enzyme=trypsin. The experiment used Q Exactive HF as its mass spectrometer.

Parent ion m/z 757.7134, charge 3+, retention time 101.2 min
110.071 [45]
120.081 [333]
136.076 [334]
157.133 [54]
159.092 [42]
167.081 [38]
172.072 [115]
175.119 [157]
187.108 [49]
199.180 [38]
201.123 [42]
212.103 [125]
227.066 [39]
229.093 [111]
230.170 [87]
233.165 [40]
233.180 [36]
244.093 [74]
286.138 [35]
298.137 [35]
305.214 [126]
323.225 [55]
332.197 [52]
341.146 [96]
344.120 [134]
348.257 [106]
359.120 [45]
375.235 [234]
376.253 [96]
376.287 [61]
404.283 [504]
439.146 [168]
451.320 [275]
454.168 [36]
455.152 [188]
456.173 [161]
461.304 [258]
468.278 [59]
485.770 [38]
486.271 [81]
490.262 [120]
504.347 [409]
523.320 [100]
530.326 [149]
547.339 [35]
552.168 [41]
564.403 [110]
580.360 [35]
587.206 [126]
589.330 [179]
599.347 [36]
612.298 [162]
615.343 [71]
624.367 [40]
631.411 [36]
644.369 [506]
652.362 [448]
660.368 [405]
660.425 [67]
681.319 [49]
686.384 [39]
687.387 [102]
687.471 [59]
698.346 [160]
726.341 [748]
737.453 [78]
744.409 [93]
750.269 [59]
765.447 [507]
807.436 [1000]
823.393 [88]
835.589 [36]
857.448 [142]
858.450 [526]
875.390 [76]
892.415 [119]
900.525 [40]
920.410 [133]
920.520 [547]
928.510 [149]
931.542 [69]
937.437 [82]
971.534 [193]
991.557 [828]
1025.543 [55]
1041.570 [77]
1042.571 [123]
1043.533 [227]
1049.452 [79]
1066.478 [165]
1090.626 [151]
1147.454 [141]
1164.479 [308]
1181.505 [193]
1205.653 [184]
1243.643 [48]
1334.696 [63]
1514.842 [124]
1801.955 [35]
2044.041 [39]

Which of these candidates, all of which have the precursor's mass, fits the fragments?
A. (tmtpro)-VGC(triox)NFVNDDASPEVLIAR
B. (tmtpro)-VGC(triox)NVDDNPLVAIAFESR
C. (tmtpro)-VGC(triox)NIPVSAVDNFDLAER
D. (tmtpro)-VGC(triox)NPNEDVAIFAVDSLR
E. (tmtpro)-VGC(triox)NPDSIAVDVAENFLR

The answer is D. Count of matched b and y ions: 5 for A, 5 for B, 5 for C, 19 for D and 6 for E.

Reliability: probable, 90%
Ions assigned: 807.436 is y7, 991.557 is y9, 726.341 is b4, 920.520 is y8, 404.283 is b1, 660.368 is y6, 120.081 is Imm-F, 1164.479 is b8-NH3, 461.304 is b2, 375.235 is y3, 1181.505 is b8, 1205.653 is y11, 589.330 is y5, 1066.478 is b7, 612.298 is b3, 456.173 is internal PNED, 698.346 is a4, 175.119 is y1, 1090.626 is y10, 920.410 is b6-NH3, 305.214 is whole tag, 212.103 is internal NP, 490.262 is y4, 341.146 is internal PNE, 823.393 is b5, 937.437 is b6, 1049.452 is b7-NH3, 244.093 is internal NE, 1334.696 is y12, 376.287 is a1, 332.197 is internal AIF, 359.120 is internal NED, 201.123 is internal SL, 286.138 is internal DVA